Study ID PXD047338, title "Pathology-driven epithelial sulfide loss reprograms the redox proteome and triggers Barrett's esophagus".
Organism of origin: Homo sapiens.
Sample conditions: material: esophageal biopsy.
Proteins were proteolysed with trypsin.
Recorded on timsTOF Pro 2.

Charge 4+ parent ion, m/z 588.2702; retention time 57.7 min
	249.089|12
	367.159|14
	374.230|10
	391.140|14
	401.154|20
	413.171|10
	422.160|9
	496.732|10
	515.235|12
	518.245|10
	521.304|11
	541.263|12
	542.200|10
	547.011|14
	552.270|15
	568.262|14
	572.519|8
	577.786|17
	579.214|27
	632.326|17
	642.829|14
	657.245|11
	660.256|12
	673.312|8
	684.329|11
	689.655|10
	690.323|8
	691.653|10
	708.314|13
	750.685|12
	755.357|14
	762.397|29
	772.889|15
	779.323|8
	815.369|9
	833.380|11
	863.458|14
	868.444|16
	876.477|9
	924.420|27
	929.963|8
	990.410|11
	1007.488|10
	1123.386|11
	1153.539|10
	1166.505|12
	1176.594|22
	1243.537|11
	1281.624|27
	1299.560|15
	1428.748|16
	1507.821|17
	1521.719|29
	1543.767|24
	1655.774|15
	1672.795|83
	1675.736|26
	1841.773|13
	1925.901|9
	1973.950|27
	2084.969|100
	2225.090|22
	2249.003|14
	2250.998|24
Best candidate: TM(+15.99)QDSVEDFKTKYEEEINK
Reliability: 99%
Other possibilities: none
Modified residues: oxidation on M2; Elemental formula: C100H156N24O39S; Monoisotopic mass: 2349.0682 Da; Matched intensity: 37%; Bond coverage: 10 of 18; Protein match: Keratin, type II cytoskeletal 4 (KRT4, P19013); Location: 215-233; Organism: Homo sapiens
Fragment matches:
	249.089|12 = b2
	367.159|14 = unassigned
	374.230|10 = unassigned
	391.140|14 = unassigned
	401.154|20 = unassigned
	413.171|10 = unassigned
	422.160|9 = internal YEE
	496.732|10 = unassigned
	515.235|12 = unassigned
	518.245|10 = y8-NH3^2+
	521.304|11 = unassigned
	541.263|12 = unassigned
	542.200|10 = unassigned
	547.011|14 = unassigned
	552.270|15 = unassigned
	568.262|14 = unassigned
	572.519|8 = unassigned
	577.786|17 = unassigned
	579.214|27 = b5
	632.326|17 = y5
	642.829|14 = unassigned
	657.245|11 = unassigned
	660.256|12 = b6-H2O
	673.312|8 = unassigned
	684.329|11 = unassigned
	689.655|10 = unassigned
	690.323|8 = unassigned
	691.653|10 = unassigned
	708.314|13 = unassigned
	750.685|12 = unassigned
	755.357|14 = unassigned
	762.397|29 = unassigned
	772.889|15 = unassigned
	779.323|8 = unassigned
	815.369|9 = unassigned
	833.380|11 = unassigned
	863.458|14 = unassigned
	868.444|16 = unassigned
	876.477|9 = unassigned
	924.420|27 = y7
	929.963|8 = y15^2+
	990.410|11 = unassigned
	1007.488|10 = unassigned
	1123.386|11 = unassigned
	1153.539|10 = unassigned
	1166.505|12 = unassigned
	1176.594|22 = unassigned
	1243.537|11 = unassigned
	1281.624|27 = unassigned
	1299.560|15 = unassigned
	1428.748|16 = y11
	1507.821|17 = unassigned
	1521.719|29 = unassigned
	1543.767|24 = y12
	1655.774|15 = y13-NH3
	1672.795|83 = y13
	1675.736|26 = unassigned
	1841.773|13 = unassigned
	1925.901|9 = unassigned
	1973.950|27 = y16
	2084.969|100 = y17-NH3
	2225.090|22 = unassigned
	2249.003|14 = y18
	2250.998|24 = unassigned